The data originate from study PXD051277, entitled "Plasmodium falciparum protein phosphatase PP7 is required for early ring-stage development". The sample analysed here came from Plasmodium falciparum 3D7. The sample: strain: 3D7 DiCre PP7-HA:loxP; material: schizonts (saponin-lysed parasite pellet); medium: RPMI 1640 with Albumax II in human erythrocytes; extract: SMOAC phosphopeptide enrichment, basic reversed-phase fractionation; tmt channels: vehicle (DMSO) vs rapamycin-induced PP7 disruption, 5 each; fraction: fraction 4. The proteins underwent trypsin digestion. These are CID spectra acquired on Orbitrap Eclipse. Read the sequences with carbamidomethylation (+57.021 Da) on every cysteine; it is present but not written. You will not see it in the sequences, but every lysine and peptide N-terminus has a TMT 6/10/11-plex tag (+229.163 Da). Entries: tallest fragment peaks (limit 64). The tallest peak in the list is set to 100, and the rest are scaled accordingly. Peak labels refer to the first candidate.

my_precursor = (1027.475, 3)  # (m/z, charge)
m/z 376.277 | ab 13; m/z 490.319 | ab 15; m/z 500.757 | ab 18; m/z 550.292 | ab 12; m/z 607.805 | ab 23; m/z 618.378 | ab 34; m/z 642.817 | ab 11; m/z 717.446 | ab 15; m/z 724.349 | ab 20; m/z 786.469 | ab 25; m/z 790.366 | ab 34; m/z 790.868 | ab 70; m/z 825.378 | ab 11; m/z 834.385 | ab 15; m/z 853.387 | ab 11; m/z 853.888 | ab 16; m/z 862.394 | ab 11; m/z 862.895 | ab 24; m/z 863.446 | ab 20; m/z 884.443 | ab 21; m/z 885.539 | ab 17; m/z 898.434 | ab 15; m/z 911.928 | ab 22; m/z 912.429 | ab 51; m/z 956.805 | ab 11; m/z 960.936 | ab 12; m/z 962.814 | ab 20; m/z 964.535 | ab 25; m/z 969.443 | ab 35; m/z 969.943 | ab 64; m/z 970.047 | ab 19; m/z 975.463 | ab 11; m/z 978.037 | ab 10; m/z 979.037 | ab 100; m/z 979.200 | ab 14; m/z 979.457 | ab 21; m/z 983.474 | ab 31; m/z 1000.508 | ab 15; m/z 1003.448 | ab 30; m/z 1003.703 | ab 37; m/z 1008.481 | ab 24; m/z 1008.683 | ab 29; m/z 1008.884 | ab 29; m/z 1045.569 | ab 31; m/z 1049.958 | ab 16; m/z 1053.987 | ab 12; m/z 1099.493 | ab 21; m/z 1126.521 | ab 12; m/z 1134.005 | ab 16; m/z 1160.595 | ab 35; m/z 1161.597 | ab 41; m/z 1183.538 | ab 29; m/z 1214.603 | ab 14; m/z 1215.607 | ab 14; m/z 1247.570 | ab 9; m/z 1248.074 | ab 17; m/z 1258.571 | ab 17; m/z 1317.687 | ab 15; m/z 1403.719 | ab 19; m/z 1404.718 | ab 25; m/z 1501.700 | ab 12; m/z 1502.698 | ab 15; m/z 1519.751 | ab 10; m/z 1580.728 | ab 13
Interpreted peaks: 376.277 is y1, 490.319 is y2, 618.378 is y3, 717.446 is y4, 884.443 is y5, 1258.571 is y8, 1501.700 is y11, 863.446 is b5, 1000.508 is b6, 500.757 is b6²⁺, 550.292 is b7²⁺, 1214.603 is b8, 607.805 is b8²⁺, 790.366 is b11²⁺, 862.394 is b13²⁺, 911.928 is b14²⁺, 969.443 is b15²⁺, 786.469 is y5-H3PO4, 885.539 is y6-H3PO4, 1045.569 is y7-H3PO4, 1126.521 is y7-NH3, 1160.595 is y8-H3PO4, 1403.719 is y11-H3PO4, 983.474 is b6-NH3, 853.387 is b13-H2O²⁺, 853.888 is b13-NH3²⁺, 960.936 is b15-NH3²⁺, 969.943 is b15²⁺ 13C, 1161.597 is y8-H3PO4 13C, 1215.607 is b8 13C, 1404.718 is y11-H3PO4 13C, 1502.698 is y11 13C
Best candidate: LYNNEHVDSYDSGVDCVS[+79.9663]VQNK
Est. probability: 99%
Also possible: n/a
PTMs: phosphorylation on S18 | Theoretical neutral mass: 3079.4000 Da | Bonds covered: 13 of 21 | From protein: Polyadenylate-binding protein-interacting protein 1, putative (PF3D7_1107300, Q8IIS9) | Organism: Plasmodium falciparum | Measured neutral mass: 3079.403 Da